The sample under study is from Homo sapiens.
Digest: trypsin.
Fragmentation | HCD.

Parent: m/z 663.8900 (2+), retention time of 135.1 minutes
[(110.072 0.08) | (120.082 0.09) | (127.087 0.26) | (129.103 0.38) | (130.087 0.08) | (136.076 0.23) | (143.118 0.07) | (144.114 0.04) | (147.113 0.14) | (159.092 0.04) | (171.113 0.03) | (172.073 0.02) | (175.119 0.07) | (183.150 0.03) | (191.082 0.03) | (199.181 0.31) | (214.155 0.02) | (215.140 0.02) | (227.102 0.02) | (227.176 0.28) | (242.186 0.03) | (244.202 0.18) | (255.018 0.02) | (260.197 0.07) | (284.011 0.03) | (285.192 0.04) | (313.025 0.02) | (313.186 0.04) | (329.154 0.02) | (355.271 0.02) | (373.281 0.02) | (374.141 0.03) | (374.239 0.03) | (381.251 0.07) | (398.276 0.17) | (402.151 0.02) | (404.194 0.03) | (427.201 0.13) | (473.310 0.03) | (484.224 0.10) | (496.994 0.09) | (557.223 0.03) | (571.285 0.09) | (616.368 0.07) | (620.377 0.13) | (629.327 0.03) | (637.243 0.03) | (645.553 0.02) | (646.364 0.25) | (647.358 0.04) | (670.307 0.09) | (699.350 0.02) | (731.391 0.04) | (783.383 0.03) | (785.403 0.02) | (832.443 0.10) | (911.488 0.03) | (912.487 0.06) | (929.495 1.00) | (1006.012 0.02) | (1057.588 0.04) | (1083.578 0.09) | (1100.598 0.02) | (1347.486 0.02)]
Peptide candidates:
1) [Carbamyl]-ILKPTDENLLK: 80%
2) ILK[Carbamyl]PTDENLLK: 10%
Localization is not certain.
Protein match: Large ribosomal subunit protein uL15m (MRPL15, Q9P015); Observed mass: 1325.765 Da
Fragment ions, taking the likeliest candidate: [(129.10, "a1"), (130.09, "y1-NH3"), (147.11, "y1"), (242.19, "a2"), (260.20, "y2"), (355.27, "y3-H2O"), (373.28, "y3"), (381.25, "b3-NH3"), (398.28, "b3"), (557.22, "int PTDEN"), (616.37, "y5"), (670.31, "int PTDENL"), (731.39, "y6"), (832.44, "y7"), (911.49, "y8-H2O"), (929.50, "y8"), (1057.59, "y9")]